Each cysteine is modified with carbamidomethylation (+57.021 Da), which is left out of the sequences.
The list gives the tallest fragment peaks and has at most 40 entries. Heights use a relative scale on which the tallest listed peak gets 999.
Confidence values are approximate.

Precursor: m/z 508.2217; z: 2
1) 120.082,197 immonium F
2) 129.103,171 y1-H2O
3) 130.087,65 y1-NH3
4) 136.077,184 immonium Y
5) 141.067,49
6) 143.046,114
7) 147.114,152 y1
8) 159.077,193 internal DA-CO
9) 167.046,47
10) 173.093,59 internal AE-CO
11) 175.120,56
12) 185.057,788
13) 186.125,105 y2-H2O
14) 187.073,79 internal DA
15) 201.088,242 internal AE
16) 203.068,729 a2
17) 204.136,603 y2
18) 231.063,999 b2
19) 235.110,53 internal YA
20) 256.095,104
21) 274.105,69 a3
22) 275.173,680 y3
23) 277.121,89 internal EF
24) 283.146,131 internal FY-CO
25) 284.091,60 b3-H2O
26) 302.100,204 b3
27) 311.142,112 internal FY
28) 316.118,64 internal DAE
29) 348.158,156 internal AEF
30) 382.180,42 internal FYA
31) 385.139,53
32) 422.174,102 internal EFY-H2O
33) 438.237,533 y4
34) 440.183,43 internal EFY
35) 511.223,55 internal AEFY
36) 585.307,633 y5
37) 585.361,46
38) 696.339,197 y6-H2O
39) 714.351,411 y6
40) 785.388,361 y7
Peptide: DDAEFYAGK, 0.99
Molecular formula: C45H62N10O17; Calculated monoisotopic mass: 1014.4294 Da; Mass error: -0.6 ppm; Explained intensity: 86%; Backbone bonds with an ion: 7 of 8; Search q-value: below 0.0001; Source protein: Large ribosomal subunit protein eL33 (LOC113493012, A0A7E5VE68); Protein positions: 83-91; Residues the ladder does not order: none

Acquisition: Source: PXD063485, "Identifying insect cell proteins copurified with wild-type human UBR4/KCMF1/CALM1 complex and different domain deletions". Taxonomy: Trichoplusia ni. The sample: strain: High Five cells; material: purified recombinant human UBR4/KCMF1/CALM1 complex with copurified insect proteins; extract: HisTrap affinity and size-exclusion purification. The digestion used trypsin. Spectra were acquired by HCD fragmentation; the instrument was Orbitrap Exploris 480.